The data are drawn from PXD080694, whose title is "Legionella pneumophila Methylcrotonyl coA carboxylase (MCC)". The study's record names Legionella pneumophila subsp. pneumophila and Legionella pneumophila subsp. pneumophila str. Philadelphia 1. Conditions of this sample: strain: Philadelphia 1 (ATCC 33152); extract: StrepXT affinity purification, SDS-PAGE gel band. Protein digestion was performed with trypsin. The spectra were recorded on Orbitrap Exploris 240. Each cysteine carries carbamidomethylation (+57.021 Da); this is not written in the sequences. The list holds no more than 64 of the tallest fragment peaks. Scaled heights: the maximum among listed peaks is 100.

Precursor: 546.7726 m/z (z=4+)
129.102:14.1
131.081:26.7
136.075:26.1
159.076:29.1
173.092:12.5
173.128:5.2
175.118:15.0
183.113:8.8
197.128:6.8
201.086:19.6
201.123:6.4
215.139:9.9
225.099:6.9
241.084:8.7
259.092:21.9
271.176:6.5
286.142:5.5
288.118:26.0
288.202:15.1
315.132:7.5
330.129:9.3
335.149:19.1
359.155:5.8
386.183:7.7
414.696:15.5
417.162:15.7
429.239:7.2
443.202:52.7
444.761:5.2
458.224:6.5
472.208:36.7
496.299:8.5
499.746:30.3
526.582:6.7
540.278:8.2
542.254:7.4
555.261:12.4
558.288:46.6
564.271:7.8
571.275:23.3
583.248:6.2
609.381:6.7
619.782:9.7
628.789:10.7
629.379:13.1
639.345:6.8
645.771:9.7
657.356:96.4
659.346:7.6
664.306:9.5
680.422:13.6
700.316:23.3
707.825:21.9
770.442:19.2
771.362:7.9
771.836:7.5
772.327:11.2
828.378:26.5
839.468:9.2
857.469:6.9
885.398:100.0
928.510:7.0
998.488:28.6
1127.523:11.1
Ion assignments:
m/z 175.118: y1+ +R
m/z 335.149: y2+ +C
m/z 472.208: y3+ +H
m/z 571.275: y4+ +V
m/z 286.142: y4++
m/z 700.316: y5+ +E
m/z 771.362: y6+ +A
m/z 386.183: y6++
m/z 828.378: y7+ +G
m/z 414.696: y7++
m/z 885.398: y8+ +G
m/z 443.202: y8++
m/z 998.488: y9+ +L
m/z 499.746: y9++
m/z 1127.523: y10+ +E
m/z 564.271: y10++
m/z 628.789: y11++ +E
m/z 664.306: y12++ +A
m/z 707.825: y13++ +S
m/z 271.176: b3+ +KAA
m/z 429.239: b5+ +TG
m/z 558.288: b6+ +E
m/z 657.356: b7+ +V
m/z 770.442: b8+ +I
m/z 857.469: b9+ +S
m/z 928.510: b10+ +A
m/z 555.261: y10-H2O++
m/z 619.782: y11-H2O++
m/z 183.113: b2-NH3+
m/z 540.278: b6-H2O+
m/z 639.345: b7-H2O+
m/z 839.468: b9-H2O+
m/z 131.081: internal TG-CO
m/z 159.076: internal TG
m/z 173.092: internal AT
m/z 173.128: internal IS-CO
m/z 201.086: internal AE
m/z 201.123: internal IS
m/z 241.084: internal EE-H2O
m/z 259.092: internal EE
m/z 288.118: internal TGE
m/z 315.132: internal GGAE
m/z 330.129: internal AEE
m/z 359.155: internal ATGE
m/z 417.162: internal SAEE
Suggested sequence: KAATGEVISAEELGGAEVHCR - 0.99
Cleavages seen: 17 of 20; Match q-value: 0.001; From protein: Propionyl CoA carboxylase beta subunit (lpg1827, Q5ZUH1); Position in protein: 220-240; Taxon: Legionella pneumophila; Observed mass: 2183.061 Da; Peptide ends: one end was not made by the enzyme; Residues whose order the peaks leave open: K1-A3, T4-G5